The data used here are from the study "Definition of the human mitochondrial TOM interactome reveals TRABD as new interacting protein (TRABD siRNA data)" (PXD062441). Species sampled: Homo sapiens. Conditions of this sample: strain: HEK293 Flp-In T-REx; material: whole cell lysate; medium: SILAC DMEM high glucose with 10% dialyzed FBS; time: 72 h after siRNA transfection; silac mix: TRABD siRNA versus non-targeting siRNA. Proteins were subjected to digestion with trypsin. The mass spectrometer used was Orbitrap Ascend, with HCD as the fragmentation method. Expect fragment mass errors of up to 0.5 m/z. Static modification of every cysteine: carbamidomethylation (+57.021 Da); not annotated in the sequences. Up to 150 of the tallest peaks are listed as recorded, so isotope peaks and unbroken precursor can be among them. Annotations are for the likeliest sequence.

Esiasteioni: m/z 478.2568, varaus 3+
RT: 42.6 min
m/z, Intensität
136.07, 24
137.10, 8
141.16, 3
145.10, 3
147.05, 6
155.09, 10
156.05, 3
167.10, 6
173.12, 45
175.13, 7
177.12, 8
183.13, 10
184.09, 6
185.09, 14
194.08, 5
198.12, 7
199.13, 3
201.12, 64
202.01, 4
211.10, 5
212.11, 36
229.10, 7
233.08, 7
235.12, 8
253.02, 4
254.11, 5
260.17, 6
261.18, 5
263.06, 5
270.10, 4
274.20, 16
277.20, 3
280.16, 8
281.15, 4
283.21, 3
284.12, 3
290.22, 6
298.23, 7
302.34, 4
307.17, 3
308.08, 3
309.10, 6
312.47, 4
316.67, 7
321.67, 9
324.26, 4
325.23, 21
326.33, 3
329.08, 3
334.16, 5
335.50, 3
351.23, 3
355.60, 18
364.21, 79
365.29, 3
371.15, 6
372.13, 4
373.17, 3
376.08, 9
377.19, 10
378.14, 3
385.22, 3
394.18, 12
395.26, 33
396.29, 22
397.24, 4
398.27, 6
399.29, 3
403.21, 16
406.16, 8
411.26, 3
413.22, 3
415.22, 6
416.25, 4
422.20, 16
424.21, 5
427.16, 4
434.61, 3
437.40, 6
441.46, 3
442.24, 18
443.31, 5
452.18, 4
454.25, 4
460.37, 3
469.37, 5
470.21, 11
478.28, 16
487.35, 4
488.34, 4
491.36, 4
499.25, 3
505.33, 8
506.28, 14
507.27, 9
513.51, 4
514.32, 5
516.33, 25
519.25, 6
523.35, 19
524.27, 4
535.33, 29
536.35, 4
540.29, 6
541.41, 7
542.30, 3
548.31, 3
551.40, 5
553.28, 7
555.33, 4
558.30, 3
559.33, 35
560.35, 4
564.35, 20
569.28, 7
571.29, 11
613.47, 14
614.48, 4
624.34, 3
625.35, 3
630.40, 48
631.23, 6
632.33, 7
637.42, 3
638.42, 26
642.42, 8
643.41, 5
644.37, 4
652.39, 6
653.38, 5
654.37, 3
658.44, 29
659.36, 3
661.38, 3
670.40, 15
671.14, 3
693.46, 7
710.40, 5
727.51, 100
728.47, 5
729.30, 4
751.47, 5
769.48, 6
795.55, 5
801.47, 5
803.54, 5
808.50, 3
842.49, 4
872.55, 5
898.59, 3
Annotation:
- y1+, 185.09
- y2+, 298.23
- y3+, 395.26
- y4+, 523.35
- y5+, 638.42
- y6+, 801.47
- y7+, 898.59
- b5+, 422.20
- b6+, 535.33
- b7+, 632.33
- b11-H2O++, 559.33
- b4++ or b3-NH3+, 155.09
- y8++ or y4-NH3+, 506.28
- immonium Y, 136.07
- y4+ 13C, 524.27
- b6+ 13C, 536.35
Candidate: GGGHILPYDQPLR[Label:13C(6)15N(4)]
Estimated probability: 99%
Modified residues: a heavy SILAC label on R13
Molecular formula: C58[13C]6H99N15[15N]4O18
Mass error: -0.9 ppm
Share of listed intensity explained: 18%
Backbone bonds with an ion: 8 of 12
Source protein: Probable serine carboxypeptidase CPVL (CPVL, Q9H3G5)
Protein positions: 445-457
Species: Homo sapiens
Neutral mass: 1431.749 Da
Order taken from the database: G1-I5